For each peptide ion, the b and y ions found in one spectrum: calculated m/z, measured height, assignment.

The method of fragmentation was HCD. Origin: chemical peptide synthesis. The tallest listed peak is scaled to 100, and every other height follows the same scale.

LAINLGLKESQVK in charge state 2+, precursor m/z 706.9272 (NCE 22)
147.113=28% = y1
185.128=20% = b2
246.181=10% = y2
298.213=10% = b3
412.255=37% = b4
461.272=32% = y4
525.340=21% = b5
558.325=49% = y10^2
582.361=9% = b6
584.340=10% = b11^2
590.314=22% = y5
614.867=100% = y11^2
650.385=20% = y12^2
695.445=14% = b7
718.409=31% = y6
831.493=13% = y7
888.515=85% = y8
952.583=14% = b9
1001.599=23% = y9
1115.642=33% = y10
1167.673=10% = b11
1228.726=6% = y11

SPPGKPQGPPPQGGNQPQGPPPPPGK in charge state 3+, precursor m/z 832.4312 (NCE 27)
185.092=28% = b2
301.187=20% = y3
398.240=31% = y4
467.261=14% = b5
472.253=7% = b10^2
486.269=42% = y10^2
495.293=29% = y5
592.345=18% = y6
689.398=25% = y7
692.373=7% = b7
698.852=10% = b15^2
746.420=34% = y8
749.394=12% = b8
762.881=42% = b16^2
825.423=16% = y17^2
873.950=11% = y18^2
902.460=10% = y19^2
903.948=8% = b19^2
952.474=8% = b20^2
971.531=100% = y10
1001.000=9% = b21^2
1015.016=15% = y21^2
1099.589=13% = y11
1156.101=76% = y24^2
1396.697=9% = b15
1524.755=11% = b16
1552.787=7% = y16

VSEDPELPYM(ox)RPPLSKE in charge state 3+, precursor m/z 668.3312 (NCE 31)
148.060=11% = y1
187.108=34% = b2
276.155=10% = y2
316.150=3% = b3
363.187=8% = y3
431.177=18% = b4
568.792=2% = y9^2
573.324=1% = y5
617.318=59% = y10^2
657.273=2% = b6
670.377=11% = y6
673.860=31% = y11^2
738.382=6% = y12^2
770.357=3% = b7
786.908=100% = y13^2
826.478=5% = y7
844.422=14% = y14^2
908.943=11% = y15^2
952.459=20% = y16^2
973.514=3% = y8
1136.577=3% = y9
1233.630=46% = y10
1346.714=4% = y11

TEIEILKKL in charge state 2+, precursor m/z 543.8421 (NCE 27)
132.102=15% = y1
231.098=100% = b2
260.197=21% = y2
344.182=17% = b3
372.255=2% = y6^2
388.292=16% = y3
428.797=50% = y7^2
473.224=18% = b4
478.295=12% = b8^2
493.318=11% = y8^2
501.376=17% = y4
586.308=17% = b5
614.460=24% = y5
699.392=13% = b6
743.503=49% = y6
856.587=75% = y7
985.629=5% = y8

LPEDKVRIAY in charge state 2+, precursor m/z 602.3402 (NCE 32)
182.081=5% = y1
211.144=4% = b2
253.118=2% = y2
340.187=2% = b3
419.743=4% = b7^2
432.751=3% = y7^2
497.272=4% = y8^2
511.803=5% = b9^2
522.303=5% = y4
545.798=100% = y9^2
583.309=1% = b5
621.372=9% = y5
749.467=12% = y6
838.478=2% = b7
864.494=24% = y7
993.536=25% = y8
1090.589=12% = y9

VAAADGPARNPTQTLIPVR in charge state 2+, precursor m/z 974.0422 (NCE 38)
171.113=8% = b2
175.119=20% = y1
242.150=7% = b3
371.240=21% = y3
428.214=2% = b5
484.324=4% = y4
597.408=2% = y5
675.842=2% = b14^2
698.456=3% = y6
731.928=3% = y13^2
760.439=100% = y14^2
809.426=4% = b9
826.515=3% = y7
923.469=6% = b10
927.562=1% = y8
1024.615=18% = y9
1138.658=10% = y10
1350.676=2% = b14
1463.760=1% = b15

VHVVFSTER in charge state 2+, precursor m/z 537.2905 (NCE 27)
175.119=4% = y1
237.135=100% = b2
336.203=42% = b3
405.209=1% = y3
435.271=7% = b4
487.756=56% = y8^2
492.241=6% = y4
582.340=2% = b5
639.310=19% = y5
738.378=43% = y6
837.446=70% = y7

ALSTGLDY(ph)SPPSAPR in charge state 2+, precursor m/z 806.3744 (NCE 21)
175.119=2% = y1
185.128=5% = b2
272.172=31% = y2
343.209=9% = y3
430.230=12% = b5
527.294=10% = y5
543.314=17% = b6
620.274=5% = y11^2
624.346=88% = y6
658.341=13% = b7
670.798=44% = y12^2
711.378=30% = y7
714.314=100% = y13^2
770.856=6% = y14^2
901.370=16% = b8
954.408=21% = y8
988.402=40% = b9
1069.435=46% = y9
1085.455=2% = b10
1182.508=16% = b11
1239.541=28% = y11
1269.540=6% = b12
1340.577=19% = b13
1427.620=6% = y13

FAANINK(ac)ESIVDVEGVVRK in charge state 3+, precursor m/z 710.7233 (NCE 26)
147.113=4% = y1
219.113=35% = b2
290.150=3% = b3
393.745=3% = y7^2
404.193=10% = b4
517.277=5% = b5
558.372=14% = y5
600.851=5% = y11^2
665.372=26% = y12^2
687.415=13% = y6
750.425=25% = y13^2
807.446=100% = y14^2
863.989=38% = y15^2
901.510=23% = y8
921.010=51% = y16^2
956.529=74% = y17^2
992.047=19% = y18^2
992.529=11% = b18^2
1200.695=5% = y11

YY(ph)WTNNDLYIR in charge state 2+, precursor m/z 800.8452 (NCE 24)
175.119=22% = y1
288.203=21% = y2
407.100=100% = b2
451.266=25% = y3
564.350=11% = y4
593.180=33% = b3
597.799=8% = y9^2
679.377=16% = y5
694.227=15% = b4
719.314=2% = y10^2
793.420=22% = y6
808.270=3% = b5
907.463=36% = y7
922.313=3% = b6
1008.511=54% = y8
1037.340=2% = b7
1150.424=6% = b8
1194.590=81% = y9
1313.487=3% = b9
1426.572=5% = b10
1437.620=7% = y10

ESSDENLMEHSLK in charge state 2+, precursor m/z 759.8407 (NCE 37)
147.113=47% = y1
217.082=20% = b2
260.197=18% = y2
347.229=67% = y3
419.141=4% = b4
484.288=90% = y4
550.774=3% = y9^2
613.330=58% = y5
744.371=100% = y6
857.455=55% = y7
971.498=51% = y8
1100.541=20% = y9
1215.567=14% = y10
1302.599=12% = y11

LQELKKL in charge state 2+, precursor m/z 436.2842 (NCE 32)
132.102=32% = y1
242.150=81% = b2
251.192=2% = y4^2
260.197=89% = y2
370.737=64% = b6^2
371.193=29% = b3
379.742=35% = y6^2
388.292=51% = y3
484.277=8% = b4
501.376=30% = y4
630.419=100% = y5
740.466=27% = b6
758.477=67% = y6

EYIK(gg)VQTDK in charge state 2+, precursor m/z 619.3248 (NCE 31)
147.113=13% = y1
262.140=19% = y2
293.113=39% = b2
363.187=38% = y3
406.197=2% = b3
416.730=14% = y6^2
473.272=33% = y7^2
491.246=42% = y4
554.803=5% = y8^2
590.314=94% = y5
747.404=2% = b5
832.452=100% = y6
945.536=51% = y7
1108.600=2% = y8